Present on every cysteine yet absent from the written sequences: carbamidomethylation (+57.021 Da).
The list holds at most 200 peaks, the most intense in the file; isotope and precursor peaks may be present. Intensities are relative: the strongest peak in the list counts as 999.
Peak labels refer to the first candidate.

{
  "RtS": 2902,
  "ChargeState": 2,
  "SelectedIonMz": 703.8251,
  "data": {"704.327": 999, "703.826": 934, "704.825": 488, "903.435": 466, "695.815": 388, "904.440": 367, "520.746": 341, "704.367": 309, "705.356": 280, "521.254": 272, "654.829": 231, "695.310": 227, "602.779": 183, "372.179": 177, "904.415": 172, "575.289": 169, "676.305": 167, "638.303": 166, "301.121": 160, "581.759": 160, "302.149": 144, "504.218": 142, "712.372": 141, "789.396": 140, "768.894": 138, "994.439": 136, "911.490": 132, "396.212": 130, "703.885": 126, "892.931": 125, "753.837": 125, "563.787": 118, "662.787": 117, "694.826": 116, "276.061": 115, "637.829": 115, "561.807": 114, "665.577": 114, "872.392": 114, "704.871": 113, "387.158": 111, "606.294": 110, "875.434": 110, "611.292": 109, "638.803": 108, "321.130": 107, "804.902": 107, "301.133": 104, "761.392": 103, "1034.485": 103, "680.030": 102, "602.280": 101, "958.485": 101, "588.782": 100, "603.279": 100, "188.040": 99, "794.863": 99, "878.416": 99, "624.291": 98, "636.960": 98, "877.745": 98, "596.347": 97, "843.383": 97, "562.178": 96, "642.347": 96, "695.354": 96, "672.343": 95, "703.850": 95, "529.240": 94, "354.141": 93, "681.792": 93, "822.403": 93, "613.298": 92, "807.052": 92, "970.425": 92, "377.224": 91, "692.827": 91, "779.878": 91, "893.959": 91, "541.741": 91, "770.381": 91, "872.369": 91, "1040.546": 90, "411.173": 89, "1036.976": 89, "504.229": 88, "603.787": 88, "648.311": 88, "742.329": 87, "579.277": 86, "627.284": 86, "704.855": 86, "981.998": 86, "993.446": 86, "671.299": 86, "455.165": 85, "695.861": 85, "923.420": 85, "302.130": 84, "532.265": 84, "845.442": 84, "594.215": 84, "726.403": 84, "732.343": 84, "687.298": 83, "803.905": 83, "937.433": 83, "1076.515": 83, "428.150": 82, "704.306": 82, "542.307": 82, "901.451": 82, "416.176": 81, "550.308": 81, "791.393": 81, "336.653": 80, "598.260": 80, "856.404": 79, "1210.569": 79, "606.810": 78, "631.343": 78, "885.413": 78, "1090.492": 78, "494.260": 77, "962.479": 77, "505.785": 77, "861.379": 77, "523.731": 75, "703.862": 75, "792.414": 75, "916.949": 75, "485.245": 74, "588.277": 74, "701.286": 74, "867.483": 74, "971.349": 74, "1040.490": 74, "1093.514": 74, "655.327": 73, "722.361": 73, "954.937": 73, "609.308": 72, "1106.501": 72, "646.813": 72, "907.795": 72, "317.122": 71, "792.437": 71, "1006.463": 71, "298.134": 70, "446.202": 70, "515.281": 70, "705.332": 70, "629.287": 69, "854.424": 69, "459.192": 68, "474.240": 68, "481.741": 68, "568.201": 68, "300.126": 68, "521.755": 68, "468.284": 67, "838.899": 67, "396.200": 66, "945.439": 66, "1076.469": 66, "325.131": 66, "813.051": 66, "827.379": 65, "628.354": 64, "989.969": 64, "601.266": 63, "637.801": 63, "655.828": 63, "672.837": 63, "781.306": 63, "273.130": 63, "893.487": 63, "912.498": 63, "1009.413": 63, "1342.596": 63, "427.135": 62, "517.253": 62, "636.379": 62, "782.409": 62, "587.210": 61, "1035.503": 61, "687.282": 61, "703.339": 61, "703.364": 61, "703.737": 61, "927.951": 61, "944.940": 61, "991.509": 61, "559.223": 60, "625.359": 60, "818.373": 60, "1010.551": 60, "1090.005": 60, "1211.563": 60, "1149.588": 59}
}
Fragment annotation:
504.218,y4
878.416,y7
993.446,y8
301.133,b2
529.240,b4
676.305,b5
789.396,b6
903.435,b7
1040.490,b8
520.746,b8++
602.280,b9++
637.801,b10++
301.121,y5-NH3++
861.379,y7-NH3
396.200,b3-H2O
885.413,b7-H2O
629.287,b10-NH3++
273.130,a2
648.311,a5
761.392,a6
875.434,a7
694.826,prec-H2O++
695.310,prec-NH3++
703.826,prec++
904.440,b7 isotope
Call: HYLDFINHYAN - 99%
Mods: none
Monoisotopic mass: 1405.6415 Da
Cleavages seen: 9 of 10
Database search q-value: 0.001
Protein's organism: Homo sapiens
Specificity: one end was not made by the enzyme
Order taken from the database: H1-Y2

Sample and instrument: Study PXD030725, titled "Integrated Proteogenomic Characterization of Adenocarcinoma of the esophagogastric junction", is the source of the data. The sample is from Homo sapiens. Conditions of this sample: material: esophagogastric junction tissue. The sample was digested using trypsin. Spectra were acquired on autoflex.